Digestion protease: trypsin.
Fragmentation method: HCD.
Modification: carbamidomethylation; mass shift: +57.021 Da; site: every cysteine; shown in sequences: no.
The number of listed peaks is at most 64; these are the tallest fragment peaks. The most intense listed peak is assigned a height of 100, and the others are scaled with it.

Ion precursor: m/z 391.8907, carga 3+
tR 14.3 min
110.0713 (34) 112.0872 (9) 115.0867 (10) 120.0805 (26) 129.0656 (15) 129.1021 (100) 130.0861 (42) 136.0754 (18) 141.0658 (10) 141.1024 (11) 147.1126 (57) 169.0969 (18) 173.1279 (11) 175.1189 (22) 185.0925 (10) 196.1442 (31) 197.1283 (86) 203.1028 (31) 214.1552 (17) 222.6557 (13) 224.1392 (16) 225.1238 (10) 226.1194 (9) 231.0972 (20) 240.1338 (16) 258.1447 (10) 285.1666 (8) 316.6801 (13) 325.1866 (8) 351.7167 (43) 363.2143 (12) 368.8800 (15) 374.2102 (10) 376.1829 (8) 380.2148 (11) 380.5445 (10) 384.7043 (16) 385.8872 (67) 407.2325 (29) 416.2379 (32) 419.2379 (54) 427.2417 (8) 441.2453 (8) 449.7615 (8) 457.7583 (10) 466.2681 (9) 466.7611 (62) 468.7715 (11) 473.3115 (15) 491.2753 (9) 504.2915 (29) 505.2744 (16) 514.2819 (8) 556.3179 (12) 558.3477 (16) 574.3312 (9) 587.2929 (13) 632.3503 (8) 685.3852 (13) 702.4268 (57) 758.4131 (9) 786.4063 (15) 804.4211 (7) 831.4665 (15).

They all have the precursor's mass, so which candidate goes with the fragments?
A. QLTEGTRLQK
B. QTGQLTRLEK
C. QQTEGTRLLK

QLTEGTRLQK, listed as A. The b and y ion matches total 8 for A, 3 for B and 2 for C.

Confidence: secure, 99%
Peak assignments:
- y1-H2O, 129.1021
- p-H2O(3+), 385.8872
- y8(2+), 466.7611
- y1, 147.1126
- y6, 702.4268
- y6(2+), 351.7167
- y1-NH3, 130.0861
- y7(2+), 416.2379
- y7-H2O(2+), 407.2325
- a2, 214.1552
- b7-H2O(2+), 384.7043
- b9-H2O(2+), 505.2744
- b2-H2O, 224.1392
- y7, 831.4665
- b7, 786.4063
- y2-NH3, 258.1447
- b2-NH3, 225.1238
- y8-H2O(2+), 457.7583
- Imm-R-NH3, 112.0872
- a7, 758.4131
- b9(2+), 514.2819
- b8-H2O(2+), 441.2453
- b3-H2O, 325.1866